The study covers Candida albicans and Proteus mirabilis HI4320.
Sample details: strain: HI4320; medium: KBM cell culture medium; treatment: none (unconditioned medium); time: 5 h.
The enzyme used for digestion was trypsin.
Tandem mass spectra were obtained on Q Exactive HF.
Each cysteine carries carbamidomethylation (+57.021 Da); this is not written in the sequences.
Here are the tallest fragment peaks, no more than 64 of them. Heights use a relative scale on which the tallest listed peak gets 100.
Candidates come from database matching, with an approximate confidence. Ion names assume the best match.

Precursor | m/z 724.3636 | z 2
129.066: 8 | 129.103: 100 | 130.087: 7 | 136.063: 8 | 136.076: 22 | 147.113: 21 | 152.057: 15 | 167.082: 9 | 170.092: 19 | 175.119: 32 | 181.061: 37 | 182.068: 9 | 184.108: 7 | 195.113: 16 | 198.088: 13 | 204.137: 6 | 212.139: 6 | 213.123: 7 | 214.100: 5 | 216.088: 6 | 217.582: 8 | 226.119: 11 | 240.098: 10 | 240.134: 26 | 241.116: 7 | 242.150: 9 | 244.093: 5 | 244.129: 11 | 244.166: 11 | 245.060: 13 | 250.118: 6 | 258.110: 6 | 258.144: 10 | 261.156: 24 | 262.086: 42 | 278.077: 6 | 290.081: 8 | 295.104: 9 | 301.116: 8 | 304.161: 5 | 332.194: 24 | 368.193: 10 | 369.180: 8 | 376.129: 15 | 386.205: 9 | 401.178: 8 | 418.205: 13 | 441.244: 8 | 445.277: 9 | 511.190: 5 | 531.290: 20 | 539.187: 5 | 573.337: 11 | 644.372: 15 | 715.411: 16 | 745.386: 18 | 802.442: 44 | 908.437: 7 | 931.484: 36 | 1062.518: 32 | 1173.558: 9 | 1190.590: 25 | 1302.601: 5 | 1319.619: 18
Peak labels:
175.119	y1
304.161	y2
418.205	y3
531.290	y4
644.372	y5
715.411	y6
802.442	y7
931.484	y8
1062.518	y9
1190.590	y10
1319.619	y11
258.144	b2
386.205	b3
401.178	y3-NH3
1173.558	y10-NH3
1302.601	y11-NH3
240.134	b2-H2O
241.116	b2-NH3
368.193	b3-H2O
369.180	b3-NH3
Peptide: KEQMESALLNER
Match confidence: almost certain, 99%
Modified residues: none
Calculated monoisotopic mass: 1446.7137 Da
Precursor mass error: -0.7 ppm
Bond coverage: 11 of 11
Taxon: Proteus mirabilis
Observed mass: 1446.713 Da
Looks chimeric with: NM[Oxidation]NYYGDGAIANK [z=2] - y1 147.113, y2 261.156, b2 262.086, y3 332.194, b3 376.129, y4 445.277, y6 573.337, y8 745.386